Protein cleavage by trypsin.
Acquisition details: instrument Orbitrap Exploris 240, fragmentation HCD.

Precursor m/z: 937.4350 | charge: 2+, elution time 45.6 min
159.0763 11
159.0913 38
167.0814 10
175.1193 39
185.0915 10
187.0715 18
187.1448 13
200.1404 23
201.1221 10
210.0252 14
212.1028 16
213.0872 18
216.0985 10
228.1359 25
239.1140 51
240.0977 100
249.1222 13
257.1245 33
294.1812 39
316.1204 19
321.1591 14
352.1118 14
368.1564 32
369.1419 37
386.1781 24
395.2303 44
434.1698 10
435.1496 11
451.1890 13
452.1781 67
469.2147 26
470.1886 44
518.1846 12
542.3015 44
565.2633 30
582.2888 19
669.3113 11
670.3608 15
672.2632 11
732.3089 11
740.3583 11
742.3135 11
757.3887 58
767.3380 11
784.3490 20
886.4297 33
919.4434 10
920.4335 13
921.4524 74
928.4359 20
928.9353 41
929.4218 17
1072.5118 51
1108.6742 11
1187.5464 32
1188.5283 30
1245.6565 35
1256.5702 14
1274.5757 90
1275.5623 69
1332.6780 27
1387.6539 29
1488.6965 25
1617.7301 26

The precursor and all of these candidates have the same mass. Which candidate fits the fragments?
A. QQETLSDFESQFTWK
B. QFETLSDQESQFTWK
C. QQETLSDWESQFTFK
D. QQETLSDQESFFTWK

(C)
A count of matched b and y ions gives 7 for A, 0 for B, 13 for C and 7 for D.

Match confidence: very high
Assignments:
b2-NH3: 240.10
y10: 1274.58
y6: 757.39
y8: 1072.51
b2-H2O: 239.11
b4-NH3: 470.19
y4: 542.30
y3: 395.23
precursor-NH3++: 928.94
y2: 294.18
immonium W: 159.09
b3-NH3: 369.14
b2: 257.12
y7: 886.43
y9: 1187.55
b3-H2O: 368.16
y11: 1387.65
y13: 1617.73
y12: 1488.70
b7-H2O: 784.35
precursor-H2O++: 928.44
b5-H2O: 582.29
y5: 670.36
y10-H2O: 1256.57
int. FT: 249.12
int. SDWE: 518.18
y6-NH3: 740.36
b6-H2O: 669.31
int. SQ: 216.10
int. LS: 201.12